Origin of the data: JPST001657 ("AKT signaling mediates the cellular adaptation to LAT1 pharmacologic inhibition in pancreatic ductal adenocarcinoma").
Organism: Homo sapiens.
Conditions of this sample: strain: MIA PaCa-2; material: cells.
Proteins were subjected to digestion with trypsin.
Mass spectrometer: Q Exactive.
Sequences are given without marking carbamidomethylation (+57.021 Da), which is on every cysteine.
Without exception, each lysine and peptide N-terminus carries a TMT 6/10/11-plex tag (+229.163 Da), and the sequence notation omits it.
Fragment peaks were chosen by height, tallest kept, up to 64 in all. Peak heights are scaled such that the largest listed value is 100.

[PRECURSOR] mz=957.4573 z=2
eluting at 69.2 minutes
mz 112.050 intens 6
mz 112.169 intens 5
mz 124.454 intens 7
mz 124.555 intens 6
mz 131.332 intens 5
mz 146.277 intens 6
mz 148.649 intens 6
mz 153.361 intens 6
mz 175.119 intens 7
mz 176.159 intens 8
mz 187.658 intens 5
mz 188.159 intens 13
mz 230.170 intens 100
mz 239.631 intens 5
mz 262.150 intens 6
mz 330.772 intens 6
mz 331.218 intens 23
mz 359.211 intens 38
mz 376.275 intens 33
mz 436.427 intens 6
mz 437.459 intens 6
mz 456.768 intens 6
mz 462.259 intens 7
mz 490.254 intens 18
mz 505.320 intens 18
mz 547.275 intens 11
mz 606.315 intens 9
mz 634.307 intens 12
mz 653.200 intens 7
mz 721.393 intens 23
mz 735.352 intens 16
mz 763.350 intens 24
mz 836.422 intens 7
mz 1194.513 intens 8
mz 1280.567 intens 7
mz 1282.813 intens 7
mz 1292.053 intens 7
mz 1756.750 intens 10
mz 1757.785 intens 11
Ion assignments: 376.275 = y1 | 505.320 = y2 | 721.393 = y4 | 836.422 = y5 | 359.211 = b1 | 490.254 = b2 | 547.275 = b3 | 634.307 = b4 | 763.350 = b5 | 331.218 = a1 | 462.259 = a2 | 606.315 = a4 | 735.352 = a5 | 230.170 = tag ion
ID: EMGSEVSEDSEEK (confident, 99%)
Mods: only the fixed ones; Monoisotopic mass: 1912.8977 Da; Precursor mass error: +1.2 ppm; Explained intensity: 67%; Backbone bonds with an ion: 9 of 12; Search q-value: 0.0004; Protein: GRIP and coiled-coil domain-containing protein 2 (GCC2, Q8IWJ2); Location: 765-777; Neutral mass: 1912.900 Da